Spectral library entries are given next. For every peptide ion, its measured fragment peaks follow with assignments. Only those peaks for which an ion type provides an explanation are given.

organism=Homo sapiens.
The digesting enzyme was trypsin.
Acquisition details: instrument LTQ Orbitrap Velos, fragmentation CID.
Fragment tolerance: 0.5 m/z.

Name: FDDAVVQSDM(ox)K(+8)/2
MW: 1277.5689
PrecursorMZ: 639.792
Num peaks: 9
302.13 16 y(2)
378.07 16 b(3)
449.11 11 b(4)
504.21 31 y(4)
548.12 30 b(5)
731.32 100 y(6)
732.29 34 y(6)+i
830.33 23 y(7)
831.39 14 y(7)+i
Confidence: 98%

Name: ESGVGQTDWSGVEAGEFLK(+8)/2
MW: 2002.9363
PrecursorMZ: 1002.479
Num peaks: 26
540.25 16 b(6)-H2O
601.19 32 y(5)
602.33 11 y(5)+i
672.35 42 y(6)
801.33 60 y(7)
802.37 26 y(7)+i
900.48 19 y(8)
901.46 9 y(8)+i
942.37 20 b(9)-H2O
957.41 99 y(9)
958.41 36 y(9)+i
960.40 11 b(9)
1044.41 100 y(10)
1045.42 45 y(10)+i
1185.45 8 b(12)-H2O
1230.48 58 y(11)
1231.58 35 y(11)+i
1332.41 12 b(13)
1345.52 34 y(12)
1346.48 29 y(12)+i
1428.60 9 y(13)-H2O
1446.53 52 y(13)
1447.50 43 y(13)+i
1574.77 9 y(14)
1631.61 28 y(15)
1632.66 32 y(15)+i
Confidence: 99%

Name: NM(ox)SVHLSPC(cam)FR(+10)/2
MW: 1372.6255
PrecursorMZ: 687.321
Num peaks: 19
262.12 6 b(2)
331.09 13 b(3)-H2O
430.14 23 b(4)-H2O
463.74 23 y(7)^2
492.26 8 y(3)
567.33 7 b(5)-H2O
568.12 9 b(5)-NH3
585.26 19 b(5)
589.25 74 y(4)
590.23 13 y(4)+i
630.42 15 y(10)^2
658.30 9 y(5)-H2O
785.37 11 b(7)
789.37 66 y(6)
790.43 27 y(6)+i
926.41 100 y(7)
927.40 49 y(7)+i
1112.52 17 y(9)
1113.50 9 y(9)+i
Confidence: 99%